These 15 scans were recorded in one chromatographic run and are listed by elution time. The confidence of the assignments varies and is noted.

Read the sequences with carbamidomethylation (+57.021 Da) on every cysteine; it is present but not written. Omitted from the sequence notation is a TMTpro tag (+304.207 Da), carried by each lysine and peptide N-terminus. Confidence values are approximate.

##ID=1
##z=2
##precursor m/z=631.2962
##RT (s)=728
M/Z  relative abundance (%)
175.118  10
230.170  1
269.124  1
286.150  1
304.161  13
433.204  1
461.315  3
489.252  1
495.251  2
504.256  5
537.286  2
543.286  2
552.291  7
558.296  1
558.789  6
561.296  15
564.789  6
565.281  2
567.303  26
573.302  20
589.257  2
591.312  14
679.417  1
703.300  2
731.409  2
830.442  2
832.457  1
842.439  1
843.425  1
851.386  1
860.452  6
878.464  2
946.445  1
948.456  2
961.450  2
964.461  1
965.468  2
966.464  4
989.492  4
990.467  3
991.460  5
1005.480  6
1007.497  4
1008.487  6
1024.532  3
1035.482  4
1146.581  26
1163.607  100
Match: RNS(ph)SEER
Assignment confidence: 45%
Could also be: RNSS(ph)EER (confidence 40%)
The doubt is over which residue is modified.
Neutral mass: 1260.578 Da
Marked peaks for the first candidate: 304.161 -> y2, 175.118 -> y1, 860.452 -> b5-H3PO4, 989.492 -> b6-H3PO4, 461.315 -> b1, 589.257 -> y5-H3PO4, 731.409 -> b4-H3PO4, 703.300 -> y6-H3PO4, 495.251 -> b6-H3PO4++, 433.204 -> y3, 286.150 -> y2-H2O

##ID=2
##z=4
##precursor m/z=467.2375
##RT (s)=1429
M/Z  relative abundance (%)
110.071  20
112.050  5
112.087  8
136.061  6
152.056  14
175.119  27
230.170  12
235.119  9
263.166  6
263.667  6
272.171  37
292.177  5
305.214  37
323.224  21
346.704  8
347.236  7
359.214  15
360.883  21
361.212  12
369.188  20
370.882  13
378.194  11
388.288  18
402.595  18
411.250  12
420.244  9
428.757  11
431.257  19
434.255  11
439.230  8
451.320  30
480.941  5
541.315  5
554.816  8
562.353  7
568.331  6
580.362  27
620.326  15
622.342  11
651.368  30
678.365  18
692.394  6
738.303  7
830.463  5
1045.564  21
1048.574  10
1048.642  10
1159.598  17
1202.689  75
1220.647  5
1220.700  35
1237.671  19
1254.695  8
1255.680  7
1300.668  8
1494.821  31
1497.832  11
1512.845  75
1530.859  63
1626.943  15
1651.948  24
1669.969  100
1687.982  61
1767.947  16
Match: T(ph)RSRS(ph)PHEK
Assignment confidence: 65%
Could also be: T(ph)RS(ph)RSPHEK (confidence 15%); TRS(ph)RS(ph)PHEK (confidence 10%)
The doubt is over which residue is modified.
Neutral mass: 1864.921 Da
Marked peaks for the first candidate: 305.214 -> cleaved tag, 451.320 -> y1, 580.362 -> y2, 110.071 -> immonium H, 359.214 -> y3++, 112.087 -> immonium R-NH3, 562.353 -> y2-H2O

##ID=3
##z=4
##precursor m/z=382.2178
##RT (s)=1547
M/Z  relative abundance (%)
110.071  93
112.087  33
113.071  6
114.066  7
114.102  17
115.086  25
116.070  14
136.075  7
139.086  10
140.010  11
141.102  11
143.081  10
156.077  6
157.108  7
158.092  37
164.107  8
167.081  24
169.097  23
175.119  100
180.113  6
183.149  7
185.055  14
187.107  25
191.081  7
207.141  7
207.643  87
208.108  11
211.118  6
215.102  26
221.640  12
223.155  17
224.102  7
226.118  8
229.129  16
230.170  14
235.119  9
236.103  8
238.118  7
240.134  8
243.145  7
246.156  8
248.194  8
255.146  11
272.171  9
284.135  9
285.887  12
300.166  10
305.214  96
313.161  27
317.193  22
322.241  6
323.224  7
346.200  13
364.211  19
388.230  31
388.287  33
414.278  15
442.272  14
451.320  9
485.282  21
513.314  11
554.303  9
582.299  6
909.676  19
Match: HKS(ph)PAAAR
Assignment confidence: 99%
Chemical formula: C51[13C]14H111N16[15N]4O19P
Calculated mass: 1524.8423 Da
Error: -0.1 ppm
Neutral mass: 1524.842 Da
Marked peaks: 175.119 -> y1, 305.214 -> cleaved tag, 110.071 -> immonium H, 158.092 -> y1-NH3, 112.087 -> immonium R-NH3, 388.230 -> y4, 317.193 -> y3, 485.282 -> y5, 229.129 -> y2-NH3, 414.278 -> a1, 442.272 -> b1, 221.640 -> b1++, 300.166 -> y3-NH3, 554.303 -> y6-H3PO4, 246.156 -> y2, 240.134 -> PAA internal, 243.145 -> y5++, 157.108 -> y1-H2O

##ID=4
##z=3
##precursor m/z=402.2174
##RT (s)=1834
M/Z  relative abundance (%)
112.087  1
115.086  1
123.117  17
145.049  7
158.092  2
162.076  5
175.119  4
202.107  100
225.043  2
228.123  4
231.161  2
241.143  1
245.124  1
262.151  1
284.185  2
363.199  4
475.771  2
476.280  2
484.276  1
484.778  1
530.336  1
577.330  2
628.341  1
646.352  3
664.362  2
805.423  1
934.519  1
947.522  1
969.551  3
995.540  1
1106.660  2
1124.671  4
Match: RS(ph)TITSR
Assignment confidence: 85%
Could also be: RS(ph)TLTSR (confidence 5%)
Leucine and isoleucine cannot be told apart here.
Chemical formula: C40[13C]7H87N14[15N]2O18P
Calculated mass: 1203.6297 Da
Error: +0.5 ppm
Neutral mass: 1203.630 Da
Marked peaks for the first candidate: 363.199 -> y3, 175.119 -> y1, 646.352 -> y6-H3PO4, 476.280 -> y4, 577.330 -> y5, 231.161 -> b1++, 158.092 -> y1-NH3, 530.336 -> b2-H3PO4, 262.151 -> y2, 245.124 -> y2-NH3, 112.087 -> immonium R-NH3

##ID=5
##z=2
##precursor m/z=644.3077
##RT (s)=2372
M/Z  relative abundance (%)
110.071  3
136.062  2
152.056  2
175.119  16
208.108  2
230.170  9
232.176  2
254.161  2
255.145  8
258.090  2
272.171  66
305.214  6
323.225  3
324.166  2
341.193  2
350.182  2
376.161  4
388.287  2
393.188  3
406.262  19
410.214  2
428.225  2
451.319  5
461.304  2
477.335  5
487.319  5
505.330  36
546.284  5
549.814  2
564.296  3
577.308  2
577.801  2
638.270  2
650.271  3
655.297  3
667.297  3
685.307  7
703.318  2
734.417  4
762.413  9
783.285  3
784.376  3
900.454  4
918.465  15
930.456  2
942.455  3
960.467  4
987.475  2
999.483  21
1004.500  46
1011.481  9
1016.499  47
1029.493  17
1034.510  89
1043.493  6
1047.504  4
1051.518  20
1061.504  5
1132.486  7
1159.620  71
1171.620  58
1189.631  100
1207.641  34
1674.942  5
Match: TVPCSS(ph)PR
Assignment confidence: 98%
Chemical formula: C44[13C]7H88N13[15N]2O19PS
Calculated mass: 1286.6015 Da
Error: -0.5 ppm
Neutral mass: 1286.601 Da
Marked peaks: 272.171 -> y2, 505.330 -> b2, 406.262 -> b1, 175.119 -> y1, 918.465 -> b6-H3PO4, 762.413 -> b4, 255.145 -> y2-NH3, 685.307 -> y6-H3PO4, 305.214 -> cleaved tag, 487.319 -> b2-H2O, 477.335 -> a2, 734.417 -> a4, 783.285 -> y6, 784.376 -> y7-H3PO4, 341.193 -> y3-H3PO4, 254.161 -> y2-H2O, 428.225 -> y4-H3PO4

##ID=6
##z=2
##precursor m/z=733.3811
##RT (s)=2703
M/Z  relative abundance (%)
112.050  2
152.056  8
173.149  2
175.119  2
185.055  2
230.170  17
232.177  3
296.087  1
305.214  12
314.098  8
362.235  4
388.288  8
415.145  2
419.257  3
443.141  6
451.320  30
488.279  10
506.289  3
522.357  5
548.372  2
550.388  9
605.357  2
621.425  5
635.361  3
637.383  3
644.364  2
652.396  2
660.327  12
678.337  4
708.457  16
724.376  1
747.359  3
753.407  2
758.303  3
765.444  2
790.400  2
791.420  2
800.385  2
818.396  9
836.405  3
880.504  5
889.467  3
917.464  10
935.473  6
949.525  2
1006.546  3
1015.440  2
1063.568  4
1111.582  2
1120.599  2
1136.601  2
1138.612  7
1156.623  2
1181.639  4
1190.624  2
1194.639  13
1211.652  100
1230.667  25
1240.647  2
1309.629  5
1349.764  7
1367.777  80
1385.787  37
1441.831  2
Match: GGS(ph)GDSAVK
Assignment confidence: 99%
Chemical formula: C46[13C]14H103N12[15N]4O23P
Calculated mass: 1464.7471 Da
Error: +0.4 ppm
Neutral mass: 1464.748 Da
Marked peaks: 451.320 -> y1, 708.457 -> y4, 660.327 -> b5-H3PO4, 305.214 -> cleaved tag, 917.464 -> b8-H3PO4, 488.279 -> b3-H3PO4, 818.396 -> b7-H3PO4, 550.388 -> y2, 880.504 -> y6, 621.425 -> y3, 362.235 -> b1, 747.359 -> b6-H3PO4, 1006.546 -> y8-H3PO4, 758.303 -> b5, 419.257 -> b2, 1015.440 -> b8, 949.525 -> y7-H3PO4, 724.376 -> parent-H2O++

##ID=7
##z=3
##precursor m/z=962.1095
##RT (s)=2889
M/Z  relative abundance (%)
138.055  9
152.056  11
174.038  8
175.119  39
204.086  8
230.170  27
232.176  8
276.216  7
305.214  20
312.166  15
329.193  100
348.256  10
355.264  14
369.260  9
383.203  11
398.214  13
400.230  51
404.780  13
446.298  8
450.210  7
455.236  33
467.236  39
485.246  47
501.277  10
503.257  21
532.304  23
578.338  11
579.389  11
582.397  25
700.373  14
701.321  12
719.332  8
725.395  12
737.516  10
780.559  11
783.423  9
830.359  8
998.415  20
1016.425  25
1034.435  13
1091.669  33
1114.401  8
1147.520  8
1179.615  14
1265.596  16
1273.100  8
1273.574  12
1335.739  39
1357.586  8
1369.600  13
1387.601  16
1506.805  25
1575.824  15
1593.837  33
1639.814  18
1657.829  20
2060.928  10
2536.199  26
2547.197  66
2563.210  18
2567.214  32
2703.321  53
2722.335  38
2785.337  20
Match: KAM(ox)AEEDNGSIGEETDSS(ph)PGR
Assignment confidence: 90%
Chemical formula: C101[13C]14H189N28[15N]4O49PS
Calculated mass: 2883.3091 Da
Error: -0.8 ppm
Neutral mass: 2883.307 Da
Marked peaks: 329.193 -> y3, 485.246 -> y5-H3PO4, 1335.739 -> b7-CH4SO, 175.119 -> y1, 1091.669 -> b5-CH4SO, 1593.837 -> b10-CH4SO, 1016.425 -> y10-H3PO4, 1506.805 -> b9-CH4SO, 1657.829 -> b10, 305.214 -> cleaved tag, 1639.814 -> b10-H2O, 1387.601 -> y14-H3PO4, 312.166 -> y3-NH3, 700.373 -> b7++, 404.780 -> b2++, 398.214 -> y4-H3PO4, 1273.574 -> y13-H3PO4, 701.321 -> y7-H3PO4, 780.559 -> a2, 578.338 -> b5++, 737.516 -> b1, 369.260 -> b1++, 830.359 -> y8-H3PO4, 1114.401 -> y10

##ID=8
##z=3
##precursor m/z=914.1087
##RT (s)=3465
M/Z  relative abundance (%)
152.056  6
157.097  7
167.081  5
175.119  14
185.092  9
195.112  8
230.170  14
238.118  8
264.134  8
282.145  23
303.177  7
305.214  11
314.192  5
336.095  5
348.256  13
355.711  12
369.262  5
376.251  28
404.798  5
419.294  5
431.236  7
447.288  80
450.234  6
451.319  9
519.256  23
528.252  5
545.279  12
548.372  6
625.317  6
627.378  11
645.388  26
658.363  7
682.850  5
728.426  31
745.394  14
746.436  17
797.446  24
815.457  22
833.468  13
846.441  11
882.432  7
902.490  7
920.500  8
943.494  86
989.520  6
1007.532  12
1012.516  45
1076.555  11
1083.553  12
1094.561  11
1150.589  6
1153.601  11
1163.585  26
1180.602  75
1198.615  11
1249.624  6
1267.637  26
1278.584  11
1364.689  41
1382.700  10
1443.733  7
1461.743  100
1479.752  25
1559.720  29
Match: AAPTTSSSSSPPSPAS(ph)PTSLNQGAR
Assignment confidence: 98%
Chemical formula: C104[13C]7H184N31[15N]2O45P
Calculated mass: 2739.3037 Da
Error: +0.2 ppm
Neutral mass: 2739.304 Da
Marked peaks: 1461.743 -> y15-H3PO4, 943.494 -> y9, 447.288 -> b2, 1180.602 -> y12-H3PO4, 1012.516 -> y10-H3PO4, 1364.689 -> y14-H3PO4, 728.426 -> b5-H2O, 1559.720 -> y15, 376.251 -> b1, 645.388 -> b4, 1163.585 -> b10-H2O, 1267.637 -> y13-H3PO4, 282.145 -> SPP internal, 815.457 -> b6-H2O, 746.436 -> b5, 745.394 -> y7, 175.119 -> y1, 833.468 -> b6, 348.256 -> a1, 1007.532 -> b8, 1083.553 -> y11-H3PO4, 545.279 -> y5, 1076.555 -> b9-H2O, 846.441 -> y8, 1278.584 -> y12, 627.378 -> b4-H2O, 305.214 -> cleaved tag, 1094.561 -> b9, 185.092 -> SP internal, 264.134 -> SPP-H2O internal, 920.500 -> b7, 195.112 -> PP internal, 303.177 -> y3, 902.490 -> b7-H2O, 658.363 -> y6, 431.236 -> y4, 157.097 -> SP-CO internal, 989.520 -> b8-H2O, 450.234 -> PPSPA internal, 419.294 -> a2, 167.081 -> SP-H2O internal, 682.850 -> y14-H3PO4++, 336.095 -> PAS(ph) internal, 528.252 -> y5-NH3

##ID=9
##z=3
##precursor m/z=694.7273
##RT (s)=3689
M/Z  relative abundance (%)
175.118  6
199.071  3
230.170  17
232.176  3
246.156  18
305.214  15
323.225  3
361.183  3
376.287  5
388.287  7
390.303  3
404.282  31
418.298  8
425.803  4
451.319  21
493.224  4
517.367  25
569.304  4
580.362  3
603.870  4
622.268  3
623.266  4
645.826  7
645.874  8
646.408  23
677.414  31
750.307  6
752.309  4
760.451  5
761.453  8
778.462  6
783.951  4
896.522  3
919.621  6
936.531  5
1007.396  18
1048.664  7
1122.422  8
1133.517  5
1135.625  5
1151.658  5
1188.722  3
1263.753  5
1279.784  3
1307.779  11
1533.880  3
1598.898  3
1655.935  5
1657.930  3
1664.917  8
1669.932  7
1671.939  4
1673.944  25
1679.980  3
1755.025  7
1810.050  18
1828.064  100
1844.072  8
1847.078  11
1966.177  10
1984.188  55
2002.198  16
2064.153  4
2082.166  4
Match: LKS(ph)EGTTPEK
Assignment confidence: 98%
Chemical formula: C70[13C]21H156N15[15N]6O30P
Calculated mass: 2081.1591 Da
Error: +0.5 ppm
Neutral mass: 2081.160 Da
Marked peaks: 677.414 -> y3, 451.319 -> y1, 305.214 -> cleaved tag, 1307.779 -> b7-H3PO4, 418.298 -> b1, 1048.664 -> b4-H3PO4, 919.621 -> b3-H3PO4, 778.462 -> y4, 936.531 -> y6, 760.451 -> y4-H2O, 783.951 -> y9-H3PO4++, 603.870 -> b6-H3PO4++, 2082.166 -> parent, 425.803 -> b2++, 580.362 -> y2, 390.303 -> a1, 1533.880 -> b9-H3PO4

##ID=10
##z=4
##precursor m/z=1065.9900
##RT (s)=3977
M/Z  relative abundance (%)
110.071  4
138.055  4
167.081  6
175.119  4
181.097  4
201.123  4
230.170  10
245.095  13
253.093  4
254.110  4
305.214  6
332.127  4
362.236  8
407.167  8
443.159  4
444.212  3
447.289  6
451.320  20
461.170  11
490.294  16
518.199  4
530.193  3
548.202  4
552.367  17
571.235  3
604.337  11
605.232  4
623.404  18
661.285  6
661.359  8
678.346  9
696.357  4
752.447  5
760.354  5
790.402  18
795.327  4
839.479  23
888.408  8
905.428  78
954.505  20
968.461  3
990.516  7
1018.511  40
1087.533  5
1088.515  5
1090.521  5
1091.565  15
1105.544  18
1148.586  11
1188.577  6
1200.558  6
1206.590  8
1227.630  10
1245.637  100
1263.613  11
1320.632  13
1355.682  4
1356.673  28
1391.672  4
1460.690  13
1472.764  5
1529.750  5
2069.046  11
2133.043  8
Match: GQNGEDLSTGGAS(ph)PSAEGEPM(ox)SESLVQPGHDSEATK
Assignment confidence: 85%
Could also be: GQNGEDLSTGGASPS(ph)AEGEPM(ox)SESLVQPGHDSEATK (confidence 10%)
The doubt is over which residue is modified.
Chemical formula: C159[13C]14H277N44[15N]4O72PS
Calculated mass: 4259.9299 Da
Error: +0.2 ppm
Neutral mass: 4259.931 Da
Marked peaks for the first candidate: 1245.637 -> y9, 905.428 -> b6, 1018.511 -> b7, 1356.673 -> y10-NH3, 839.479 -> y5, 954.505 -> y6, 451.320 -> y1, 790.402 -> b5, 1105.544 -> b8, 623.404 -> y3, 552.367 -> y2, 490.294 -> b2, 1091.565 -> y7, 245.095 -> PM(ox) internal, 1320.632 -> b11, 1460.690 -> b13-H3PO4, 604.337 -> b3, 2069.046 -> y17-CH4SO, 461.170 -> EPM(ox)S internal, 1148.586 -> y8, 1263.613 -> b10, 1227.630 -> y9-H2O, 678.346 -> y10-H2O++, 362.236 -> b1, 661.359 -> b4, 407.167 -> PGHD internal, 2133.043 -> y17, 1206.590 -> b9, 888.408 -> b6-NH3, 990.516 -> a7, 305.214 -> cleaved tag, 1188.577 -> b9-H2O, 661.285 -> PM(ox)SESL internal, 752.447 -> y4, 1087.533 -> b8-H2O, 1472.764 -> y11, 1088.515 -> b8-NH3, 201.123 -> LS internal, 1355.682 -> y10-H2O, 332.127 -> PM(ox)S internal, 1391.672 -> b12, 110.071 -> immonium H, 548.202 -> PM(ox)SES internal, 253.093 -> HD internal, 571.235 -> PSAEGE internal

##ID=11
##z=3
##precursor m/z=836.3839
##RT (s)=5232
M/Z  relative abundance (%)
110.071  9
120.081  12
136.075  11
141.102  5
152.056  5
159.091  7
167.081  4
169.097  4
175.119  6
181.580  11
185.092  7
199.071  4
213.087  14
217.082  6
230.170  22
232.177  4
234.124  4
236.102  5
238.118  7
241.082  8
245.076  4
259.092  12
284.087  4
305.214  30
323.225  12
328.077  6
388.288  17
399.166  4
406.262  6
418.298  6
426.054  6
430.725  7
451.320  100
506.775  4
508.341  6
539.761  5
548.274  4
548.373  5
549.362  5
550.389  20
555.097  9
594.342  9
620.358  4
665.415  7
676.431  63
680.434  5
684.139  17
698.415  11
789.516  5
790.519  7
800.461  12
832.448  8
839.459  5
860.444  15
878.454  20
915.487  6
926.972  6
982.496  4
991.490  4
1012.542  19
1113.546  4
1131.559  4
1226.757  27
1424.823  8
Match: TTSTS(ph)NPSS(ph)PAPDWYK
Assignment confidence: 35%
Could also be: TTST(ph)SNPSS(ph)PAPDWYK (confidence 30%); TTSTS(ph)NPS(ph)SPAPDWYK (confidence 10%); TTST(ph)SNPS(ph)SPAPDWYK (confidence 5%)
The doubt is over which residue is modified.
Neutral mass: 2506.130 Da
Marked peaks for the first candidate: 451.320 -> y1, 305.214 -> cleaved tag, 878.454 -> b6-H3PO4, 1012.542 -> y5, 800.461 -> y3, 136.075 -> immonium Y, 594.342 -> b3, 159.091 -> immonium W, 406.262 -> b1, 915.487 -> y4, 506.775 -> y5++, 399.166 -> PDW internal

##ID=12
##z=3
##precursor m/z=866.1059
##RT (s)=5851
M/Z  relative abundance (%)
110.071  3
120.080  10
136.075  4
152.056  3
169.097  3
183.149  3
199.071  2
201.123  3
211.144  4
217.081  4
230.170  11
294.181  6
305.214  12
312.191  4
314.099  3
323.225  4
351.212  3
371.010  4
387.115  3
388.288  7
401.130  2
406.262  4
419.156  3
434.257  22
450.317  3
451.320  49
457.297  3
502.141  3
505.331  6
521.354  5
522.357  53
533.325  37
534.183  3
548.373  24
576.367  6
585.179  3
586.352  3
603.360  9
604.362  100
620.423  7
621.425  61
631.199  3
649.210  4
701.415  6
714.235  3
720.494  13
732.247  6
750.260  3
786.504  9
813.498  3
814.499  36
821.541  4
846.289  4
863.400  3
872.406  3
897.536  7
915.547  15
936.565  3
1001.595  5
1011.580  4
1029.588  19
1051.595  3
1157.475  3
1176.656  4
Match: EVAPLTNFS(ph)DSDDTVVAK
Assignment confidence: 60%
Could also be: EVAPLTNFSDS(ph)DDTVVAK (confidence 40%)
The doubt is over which residue is modified.
Neutral mass: 2595.296 Da
Marked peaks for the first candidate: 604.362 -> b3, 621.425 -> y3, 522.357 -> y2, 451.320 -> y1, 533.325 -> b2, 814.499 -> b5, 434.257 -> b1, 1029.588 -> b7, 915.547 -> b6, 720.494 -> y4, 305.214 -> cleaved tag, 120.080 -> immonium F, 786.504 -> a5, 897.536 -> b6-H2O, 294.181 -> PLT-H2O internal, 576.367 -> a3, 505.331 -> a2, 701.415 -> b4, 1001.595 -> a7, 312.191 -> PLT internal, 1176.656 -> b8, 211.144 -> PL internal, 821.541 -> y5, 406.262 -> a1, 1011.580 -> b7-H2O, 217.081 -> DT internal, 201.123 -> TV internal, 936.565 -> y6, 586.352 -> b3-H2O, 183.149 -> PL-CO internal, 169.097 -> AP internal, 1051.595 -> y7, 199.071 -> DT-H2O internal

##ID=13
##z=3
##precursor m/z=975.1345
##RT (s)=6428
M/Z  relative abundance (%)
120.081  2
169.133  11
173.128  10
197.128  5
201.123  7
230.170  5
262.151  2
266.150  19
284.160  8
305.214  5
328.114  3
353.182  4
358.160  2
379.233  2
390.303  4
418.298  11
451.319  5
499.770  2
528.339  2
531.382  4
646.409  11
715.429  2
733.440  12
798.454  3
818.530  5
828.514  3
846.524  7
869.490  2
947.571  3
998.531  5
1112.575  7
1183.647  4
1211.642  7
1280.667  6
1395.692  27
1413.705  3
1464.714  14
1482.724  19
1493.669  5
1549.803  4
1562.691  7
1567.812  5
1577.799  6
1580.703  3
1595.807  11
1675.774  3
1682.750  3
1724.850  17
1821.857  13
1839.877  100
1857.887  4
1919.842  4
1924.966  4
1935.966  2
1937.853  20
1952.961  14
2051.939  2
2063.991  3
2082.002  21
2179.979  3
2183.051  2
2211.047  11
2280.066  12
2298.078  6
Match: HRAEAEGGVS(ph)DSLEDIEESPVSII
Assignment confidence: 95%
Chemical formula: C114[13C]7H197N30[15N]2O49P
Calculated mass: 2922.3820 Da
Error: -0.1 ppm
Neutral mass: 2922.382 Da
Marked peaks: 1839.877 -> b15-H3PO4, 1395.692 -> b11-H3PO4, 2082.002 -> b17-H3PO4, 1937.853 -> b15, 1482.724 -> b12-H3PO4, 266.150 -> SPV-H2O internal, 1724.850 -> b14-H3PO4, 1952.961 -> b16-H3PO4, 2211.047 -> b18-H3PO4, 1595.807 -> b13-H3PO4, 169.133 -> PV-CO internal, 173.128 -> SL-CO internal, 284.160 -> SPV internal, 1211.642 -> b9, 1562.691 -> b12-H2O, 201.123 -> SL internal, 1112.575 -> b8, 2298.078 -> b19-H3PO4, 1280.667 -> b10-H3PO4, 1493.669 -> b11, 305.214 -> cleaved tag, 197.128 -> PV internal, 998.531 -> b6, 1183.647 -> a9, 1919.842 -> b15-H2O, 1580.703 -> b12, 798.454 -> b4, 1675.774 -> b13-H2O, 2179.979 -> b17, 358.160 -> LED internal, 869.490 -> b5, 528.339 -> y5, 499.770 -> b6++

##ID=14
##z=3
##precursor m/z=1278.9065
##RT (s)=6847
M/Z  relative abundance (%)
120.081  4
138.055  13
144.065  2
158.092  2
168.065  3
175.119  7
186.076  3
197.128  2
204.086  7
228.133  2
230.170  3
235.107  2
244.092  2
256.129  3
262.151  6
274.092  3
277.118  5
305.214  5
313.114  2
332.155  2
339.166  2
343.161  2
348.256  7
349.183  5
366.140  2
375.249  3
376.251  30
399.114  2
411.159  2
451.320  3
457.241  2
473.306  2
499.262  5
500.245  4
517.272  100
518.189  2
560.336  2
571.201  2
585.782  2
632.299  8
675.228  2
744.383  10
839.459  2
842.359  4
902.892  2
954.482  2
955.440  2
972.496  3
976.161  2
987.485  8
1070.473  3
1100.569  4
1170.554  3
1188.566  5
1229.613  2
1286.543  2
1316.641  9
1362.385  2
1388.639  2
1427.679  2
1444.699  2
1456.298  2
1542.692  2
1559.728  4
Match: APSS(ph)DLDTDAEGDDFELLDQSELNQLDPASSR
Assignment confidence: 95%
Chemical formula: C150[13C]7H246N39[15N]2O68P
Calculated mass: 3833.6965 Da
Error: +0.3 ppm
Neutral mass: 3833.698 Da
Marked peaks: 517.272 -> y5, 376.251 -> b1, 744.383 -> b5-H3PO4, 1316.641 -> y12, 632.299 -> y6, 987.485 -> y9, 175.119 -> y1, 348.256 -> a1, 262.151 -> y2, 349.183 -> y3, 305.214 -> cleaved tag, 1188.566 -> b9-H3PO4, 499.262 -> y5-H2O, 277.118 -> FE internal, 500.245 -> y5-NH3, 1559.728 -> y14, 842.359 -> b5, 1100.569 -> y10, 120.081 -> immonium F, 972.496 -> b7-H3PO4, 256.129 -> PAS internal, 1070.473 -> b7, 1427.679 -> y13-NH3, 1542.692 -> y14-NH3, 1229.613 -> y11, 560.336 -> b3, 1388.639 -> b11-H3PO4, 158.092 -> y1-NH3, 1444.699 -> y13, 955.440 -> b6, 343.161 -> PASS internal, 228.133 -> LN internal, 332.155 -> y3-NH3, 473.306 -> b2, 244.092 -> DQ internal, 1286.543 -> b9

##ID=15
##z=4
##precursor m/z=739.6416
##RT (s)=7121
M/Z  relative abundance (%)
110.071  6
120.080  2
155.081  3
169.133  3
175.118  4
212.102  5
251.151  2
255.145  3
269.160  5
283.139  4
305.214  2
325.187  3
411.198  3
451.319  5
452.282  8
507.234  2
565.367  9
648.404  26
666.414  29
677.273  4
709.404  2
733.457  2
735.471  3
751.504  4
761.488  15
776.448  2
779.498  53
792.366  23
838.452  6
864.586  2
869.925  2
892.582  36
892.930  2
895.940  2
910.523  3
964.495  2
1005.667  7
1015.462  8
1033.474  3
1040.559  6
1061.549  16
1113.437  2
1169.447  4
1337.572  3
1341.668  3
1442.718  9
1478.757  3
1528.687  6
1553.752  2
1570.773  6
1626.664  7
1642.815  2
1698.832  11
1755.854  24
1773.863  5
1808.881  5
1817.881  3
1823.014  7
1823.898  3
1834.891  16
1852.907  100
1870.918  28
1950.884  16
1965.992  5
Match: FITLLLPGGAQTAVRPGS(ph)PSTSNMR
Assignment confidence: 95%
Chemical formula: C120[13C]7H213N34[15N]2O40PS
Calculated mass: 2954.5374 Da
Error: -0.0 ppm
Neutral mass: 2954.537 Da
Marked peaks: 1852.907 -> y19-H3PO4, 779.498 -> b4, 892.582 -> b5, 666.414 -> b3, 648.404 -> b3-H2O, 1755.854 -> y18-H3PO4, 792.366 -> y7, 1950.884 -> y19, 761.488 -> b4-H2O, 1698.832 -> y17-H3PO4, 565.367 -> b2, 1442.718 -> y14-H3PO4, 1015.462 -> y10-H3PO4, 452.282 -> b1, 1005.667 -> b6, 1570.773 -> y15-H3PO4, 1965.992 -> y20-H3PO4, 212.102 -> PGG internal, 751.504 -> a4, 175.118 -> y1, 283.139 -> PGGA internal, 155.081 -> PG internal, 411.198 -> PGGAQ internal, 325.187 -> LPGG internal, 1341.668 -> y13-H3PO4, 1113.437 -> y10, 120.080 -> immonium F, 305.214 -> cleaved tag, 507.234 -> y4, 864.586 -> a5

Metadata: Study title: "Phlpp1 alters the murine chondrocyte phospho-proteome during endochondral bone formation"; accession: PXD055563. The sample derives from Mus musculus. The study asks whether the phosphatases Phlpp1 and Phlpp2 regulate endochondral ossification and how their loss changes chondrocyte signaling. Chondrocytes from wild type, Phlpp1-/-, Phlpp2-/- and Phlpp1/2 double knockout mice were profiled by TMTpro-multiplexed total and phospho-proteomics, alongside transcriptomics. Sample details: material: chondrocytes; extract: phosphopeptide enriched (Fe-NTA); fraction: 04. Enzyme: trypsin. MS/MS acquired on Orbitrap Fusion Lumos.